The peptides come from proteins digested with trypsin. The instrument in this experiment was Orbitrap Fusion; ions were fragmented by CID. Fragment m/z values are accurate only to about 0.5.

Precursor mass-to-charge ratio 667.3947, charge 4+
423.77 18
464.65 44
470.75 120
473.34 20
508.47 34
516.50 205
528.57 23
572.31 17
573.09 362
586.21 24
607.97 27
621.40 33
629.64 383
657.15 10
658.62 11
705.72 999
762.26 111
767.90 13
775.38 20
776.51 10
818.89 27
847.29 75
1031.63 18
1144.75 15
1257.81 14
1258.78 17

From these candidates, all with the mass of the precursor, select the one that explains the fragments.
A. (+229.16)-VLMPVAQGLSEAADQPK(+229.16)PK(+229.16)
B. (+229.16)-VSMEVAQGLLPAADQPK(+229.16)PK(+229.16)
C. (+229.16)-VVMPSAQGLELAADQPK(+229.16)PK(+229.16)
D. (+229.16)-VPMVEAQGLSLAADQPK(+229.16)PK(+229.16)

Option B: (+229.16)-VSMEVAQGLLPAADQPK(+229.16)PK(+229.16).

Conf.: 0.99
Annotation: 470.75 = y9+++ | 508.47 = y10+++ | 516.50 = b8++ | 528.57 = y5++ | 573.09 = b9++ | 586.21 = y6++ | 607.97 = y13+++ | 621.40 = y7++ | 629.64 = b10++ | 705.72 = y9++ | 762.26 = y10++ | 818.89 = y11++ | 847.29 = y12++ | 1031.63 = b8 | 1144.75 = b9 | 1257.81 = b10